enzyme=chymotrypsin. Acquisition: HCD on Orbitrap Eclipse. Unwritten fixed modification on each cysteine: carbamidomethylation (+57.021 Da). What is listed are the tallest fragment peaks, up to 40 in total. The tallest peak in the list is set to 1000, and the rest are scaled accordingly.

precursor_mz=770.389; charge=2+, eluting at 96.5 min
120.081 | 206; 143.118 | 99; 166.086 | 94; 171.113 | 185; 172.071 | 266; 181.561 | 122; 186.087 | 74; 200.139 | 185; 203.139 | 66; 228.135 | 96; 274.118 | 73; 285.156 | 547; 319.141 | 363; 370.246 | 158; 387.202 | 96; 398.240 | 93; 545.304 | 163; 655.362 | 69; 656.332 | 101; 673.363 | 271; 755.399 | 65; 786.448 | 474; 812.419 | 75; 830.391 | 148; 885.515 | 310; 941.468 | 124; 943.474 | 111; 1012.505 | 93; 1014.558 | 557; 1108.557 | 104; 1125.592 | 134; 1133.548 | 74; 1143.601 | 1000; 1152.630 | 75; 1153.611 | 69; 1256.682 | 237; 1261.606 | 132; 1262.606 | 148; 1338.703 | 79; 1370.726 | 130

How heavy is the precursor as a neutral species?
That works out to 1538.763 Da: (m/z − 1.00728) × 2.

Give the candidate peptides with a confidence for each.
GNFISLDKEEQIF (very high)

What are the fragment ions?
166.086: y1
1108.557: y9
172.071: b2
319.141: b3
1133.548: b10
1261.606: b11
120.081: Imm-F
1262.606: b11 13C

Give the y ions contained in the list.
y1 and y9.

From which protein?
Serine/threonine-protein kinase BRSK1 (BRSK1, Q8TDC3), residues 597 to 609.

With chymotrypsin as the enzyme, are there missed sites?
The count is 2, after F3 and L6.

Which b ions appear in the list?
b2, b3, b10 and b11.